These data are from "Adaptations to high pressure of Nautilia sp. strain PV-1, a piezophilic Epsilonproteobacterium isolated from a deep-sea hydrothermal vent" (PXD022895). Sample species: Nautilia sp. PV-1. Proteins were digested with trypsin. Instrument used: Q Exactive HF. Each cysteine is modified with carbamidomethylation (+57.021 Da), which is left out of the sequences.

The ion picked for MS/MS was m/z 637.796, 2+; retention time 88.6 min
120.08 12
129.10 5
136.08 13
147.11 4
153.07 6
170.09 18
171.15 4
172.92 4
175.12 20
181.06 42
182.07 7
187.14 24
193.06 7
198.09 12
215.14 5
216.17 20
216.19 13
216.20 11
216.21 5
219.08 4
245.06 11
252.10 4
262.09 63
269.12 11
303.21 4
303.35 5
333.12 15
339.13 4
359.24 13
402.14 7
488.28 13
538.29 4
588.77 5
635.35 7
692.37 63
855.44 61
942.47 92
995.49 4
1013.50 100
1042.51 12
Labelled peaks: 175.12 = y1, 359.24 = y3, 488.28 = y4, 635.35 = y5, 692.37 = y6, 855.44 = y7, 942.47 = y8, 1013.50 = y9, 262.09 = b2, 333.12 = b3, 995.49 = y9-18, 198.09 = b2-64, 245.06 = b2-17, 269.12 = b3-64, 402.14 = b4-18, 219.08 = internal M[Oxidation]A, 120.08 = imm F, 136.08 = imm Y
Peptide matches:
1) NM[Oxidation]ASYGFEALR	0.99
Chemical formula: C55H83N15O18S
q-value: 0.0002
Source protein: Histidinol-phosphate aminotransferase (hisC, B9LA41)
Residues: 326-336
Neutral mass: 1273.577 Da
Order not fixed by the main ion series: N1-M2, A9-L10